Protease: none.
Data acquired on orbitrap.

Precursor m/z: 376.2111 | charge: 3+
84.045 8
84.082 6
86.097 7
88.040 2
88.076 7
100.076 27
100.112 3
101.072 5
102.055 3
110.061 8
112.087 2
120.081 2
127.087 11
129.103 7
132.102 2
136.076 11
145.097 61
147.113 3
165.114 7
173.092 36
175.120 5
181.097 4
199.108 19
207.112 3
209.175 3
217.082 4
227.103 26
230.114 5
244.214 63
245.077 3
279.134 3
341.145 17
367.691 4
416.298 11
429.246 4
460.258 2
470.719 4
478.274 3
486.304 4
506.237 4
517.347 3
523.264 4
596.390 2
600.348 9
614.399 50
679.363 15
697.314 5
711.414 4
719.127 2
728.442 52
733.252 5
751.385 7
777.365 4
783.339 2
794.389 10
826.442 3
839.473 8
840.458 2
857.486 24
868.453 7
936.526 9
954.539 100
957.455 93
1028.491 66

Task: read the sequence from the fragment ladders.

The precursor m/z of 376.2111 at charge 3+ translates to a neutral mass of 1125.611 Da.

y ions in order from the C-terminus, measured from water plus a proton (19.018):
y1 147.113: +128.095 = K
y3 416.298: +269.185 = a gap that fits L/I + R (order open)
y4 517.347: +101.049 = T
y5 614.399: +97.052 = P
y6 728.442: +114.043 = N
y7 857.486: +129.044 = E
y8 954.539: +97.053 = P
What is left from the last y ion to MH+: 172.08 = a gap that fits A + T (order open)

Partial sequence: <gap 172.08>PENPT<gap 269.185>K.

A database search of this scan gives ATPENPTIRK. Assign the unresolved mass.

AT weighs 172.085, for the gap of 172.08.
IR weighs 269.185, for the gap of 269.185.
Calculated mass 1125.614 Da; observed 1125.611 Da.

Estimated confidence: near certain
Fragment ions:
84.05	imm(E-H2O)
84.08	imm(K-NH3)
86.10	imm(L/I)
102.06	imm(E)
112.09	imm(R-NH3)
129.10	y1-H2O
145.10	a2
147.11	y1
173.09	b2
181.10	int TP-H2O
199.11	int TP
227.10	int PE
341.15	int PEN
416.30	y3
429.25	y7(2+)
517.35	y4
596.39	y5-H2O
614.40	y5
711.41	y6-NH3
728.44	y6
839.47	y7-H2O
840.46	y7-NH3
857.49	y7
936.53	y8-H2O
954.54	y8